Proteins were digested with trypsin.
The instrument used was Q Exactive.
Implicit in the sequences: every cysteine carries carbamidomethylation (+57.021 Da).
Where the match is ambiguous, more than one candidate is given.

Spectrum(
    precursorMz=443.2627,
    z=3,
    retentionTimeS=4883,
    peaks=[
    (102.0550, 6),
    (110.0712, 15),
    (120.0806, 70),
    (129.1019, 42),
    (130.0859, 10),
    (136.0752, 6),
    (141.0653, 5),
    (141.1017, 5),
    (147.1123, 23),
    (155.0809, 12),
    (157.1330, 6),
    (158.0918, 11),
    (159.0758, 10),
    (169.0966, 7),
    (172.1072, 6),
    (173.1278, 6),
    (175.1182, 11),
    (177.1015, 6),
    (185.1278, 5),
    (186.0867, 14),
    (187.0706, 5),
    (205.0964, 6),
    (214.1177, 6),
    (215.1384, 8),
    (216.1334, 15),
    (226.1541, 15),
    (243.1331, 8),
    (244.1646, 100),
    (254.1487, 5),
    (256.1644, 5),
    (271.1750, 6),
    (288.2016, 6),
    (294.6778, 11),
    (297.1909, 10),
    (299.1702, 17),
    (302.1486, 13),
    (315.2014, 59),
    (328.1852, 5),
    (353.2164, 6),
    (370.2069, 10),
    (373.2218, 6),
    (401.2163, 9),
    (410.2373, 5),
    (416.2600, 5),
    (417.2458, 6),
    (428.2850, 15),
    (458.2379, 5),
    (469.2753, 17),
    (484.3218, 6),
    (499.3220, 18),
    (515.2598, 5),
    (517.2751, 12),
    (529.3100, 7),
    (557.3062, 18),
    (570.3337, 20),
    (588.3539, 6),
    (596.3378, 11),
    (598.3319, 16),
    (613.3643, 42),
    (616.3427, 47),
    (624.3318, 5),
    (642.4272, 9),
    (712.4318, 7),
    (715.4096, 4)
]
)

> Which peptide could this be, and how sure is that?
SKVPGFVNAIAPK
ID confidence: confident

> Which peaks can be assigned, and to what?
  120.0806 imm F
  129.1019 y1-H2O
  130.0859 y1-NH3
  141.1017 internal AP-CO
  147.1123 y1
  155.0809 internal PG
  157.1330 internal AI-CO
  158.0918 internal NA-CO
  169.0966 internal AP
  177.1015 internal GF-CO
  185.1278 internal AI
  186.0867 internal NA
  205.0964 internal GF
  214.1177 internal VN
  216.1334 b2
  226.1541 y2-H2O
  244.1646 y2
  254.1487 internal VPG
  256.1644 internal AIA
  297.1909 b3-H2O
  299.1702 internal NAI
  302.1486 internal PGF
  315.2014 b3
  353.2164 internal AIAP
  370.2069 internal NAIA
  401.2163 internal VPGF
  428.2850 y4
  469.2753 b5
  499.3220 y5
  515.2598 internal PGFVN
  596.3378 y6-NH3
  598.3319 b6-H2O
  613.3643 y6
  616.3427 b6
  712.4318 y7
  715.4096 b7

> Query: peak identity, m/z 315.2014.
m/z 315.2014: b3, the first 3 residues (SKV), charge 1+.

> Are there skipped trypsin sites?
1, located after K2.